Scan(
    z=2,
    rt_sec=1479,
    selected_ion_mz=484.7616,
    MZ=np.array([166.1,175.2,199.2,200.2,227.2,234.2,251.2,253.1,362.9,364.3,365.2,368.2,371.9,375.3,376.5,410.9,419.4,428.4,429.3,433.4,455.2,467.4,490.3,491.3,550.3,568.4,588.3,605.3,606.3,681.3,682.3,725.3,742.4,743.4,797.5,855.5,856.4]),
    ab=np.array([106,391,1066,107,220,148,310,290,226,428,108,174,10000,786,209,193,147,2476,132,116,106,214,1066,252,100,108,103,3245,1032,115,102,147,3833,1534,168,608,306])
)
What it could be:
1. ILHDDSLR	confident
PTMs: none; Formula: C41H69N13O14; Monoisotopic mass: 967.5087 Da; Error: -0.0 ppm; Share of listed intensity explained: 91%; Cleavages seen: 7 of 7
Interpreted peaks: 175.2 -> y1, 375.3 -> y3, 490.3 -> y4, 605.3 -> y5, 742.4 -> y6, 371.9 -> y6²⁺, 855.5 -> y7, 428.4 -> y7²⁺, 227.2 -> b2, 364.3 -> b3, 681.3 -> b6, 362.9 -> y6-H2O²⁺, 199.2 -> a2, 365.2 -> b3+i, 376.5 -> y3+i, 491.3 -> y4+i, 606.3 -> y5+i, 743.4 -> y6+i, 856.4 -> y7+i

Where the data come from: Conditions of this sample: organism: enrichment culture (Acetobacterium wieringae and Comamonas sp.); material: cells; medium: H2/bicarbonate minimal medium; treatment: isoprene; time: 10 days. The proteins were cleaved with trypsin. Peptides were fragmented with HCD and the spectra were recorded on Orbitrap Fusion Lumos. MS2 resolution: low (0.5 m/z tolerance).